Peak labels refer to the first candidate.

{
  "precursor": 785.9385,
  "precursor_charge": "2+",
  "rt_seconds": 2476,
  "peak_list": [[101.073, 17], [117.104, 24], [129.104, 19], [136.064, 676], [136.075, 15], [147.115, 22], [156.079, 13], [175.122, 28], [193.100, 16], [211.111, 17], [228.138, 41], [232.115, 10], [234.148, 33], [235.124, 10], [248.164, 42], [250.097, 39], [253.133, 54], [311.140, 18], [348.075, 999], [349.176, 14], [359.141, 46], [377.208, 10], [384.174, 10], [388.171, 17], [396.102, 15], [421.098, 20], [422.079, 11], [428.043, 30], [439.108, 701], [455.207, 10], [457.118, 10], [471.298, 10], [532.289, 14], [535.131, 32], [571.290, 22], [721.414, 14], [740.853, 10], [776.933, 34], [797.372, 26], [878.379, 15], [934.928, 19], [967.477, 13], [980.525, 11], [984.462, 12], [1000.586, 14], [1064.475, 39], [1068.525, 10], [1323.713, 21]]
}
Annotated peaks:
m/z 147.115: y1
m/z 248.164: y2
m/z 377.208: y3
m/z 1000.586: y9
m/z 721.414: y13++
m/z 571.290: b5
m/z 980.525: b9
m/z 1323.713: b12
m/z 129.104: y1-H2O
m/z 532.289: b10-H2O++
m/z 776.933: precursor-H2O++
m/z 101.073: immonium Q
Likeliest peptide: EGLRDPQIATLETK
Certainty: 90%
Mods: none
Formula: C67H115N19O24
Bonds covered: 6 of 13
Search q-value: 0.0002
From protein: Inositol 2-dehydrogenase/D-chiro-inositol 3-dehydrogenase (iolG, A0A2X0QQ73)
Position in protein: 205-218
Taxon: Brochothrix thermosphacta
Neutral mass: 1569.862 Da

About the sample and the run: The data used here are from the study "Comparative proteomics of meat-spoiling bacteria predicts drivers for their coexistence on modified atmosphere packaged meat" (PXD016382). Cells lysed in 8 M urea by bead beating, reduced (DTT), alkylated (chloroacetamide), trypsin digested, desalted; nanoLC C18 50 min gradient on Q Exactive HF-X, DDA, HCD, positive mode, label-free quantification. Sample conditions: material: bacterial cells; medium: meat simulation medium; time: exponential growth phase. Cleavage enzyme: trypsin. MS instrument: Q Exactive HF-X | fragmentation: HCD.